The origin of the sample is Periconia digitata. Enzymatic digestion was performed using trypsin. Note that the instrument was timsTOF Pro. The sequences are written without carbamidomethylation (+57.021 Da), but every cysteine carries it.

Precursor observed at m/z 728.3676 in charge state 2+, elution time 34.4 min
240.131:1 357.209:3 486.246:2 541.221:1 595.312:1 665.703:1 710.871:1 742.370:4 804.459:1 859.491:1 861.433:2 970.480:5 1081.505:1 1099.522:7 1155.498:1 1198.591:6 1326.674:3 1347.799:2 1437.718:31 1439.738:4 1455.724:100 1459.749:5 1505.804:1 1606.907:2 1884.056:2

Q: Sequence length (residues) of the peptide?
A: Number of residues: 12.

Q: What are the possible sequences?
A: EKVEDLFSFVDK
Assignment confidence: 99%

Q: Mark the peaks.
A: 240.131 b2-H2O; 357.209 b3; 486.246 b4; 595.312 y5; 742.370 y6; 861.433 b7; 970.480 y8; 1081.505 y9-H2O; 1099.522 y9; 1198.591 y10; 1326.674 y11; 1455.724 p

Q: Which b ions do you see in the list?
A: b3, b4 and b7.

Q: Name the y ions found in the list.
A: y5, y6, y8, y9, y10 and y11.

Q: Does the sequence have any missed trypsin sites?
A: After K2; 1 in total.

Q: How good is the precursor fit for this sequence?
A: Calc. m/z 728.3719, error -5.9 ppm.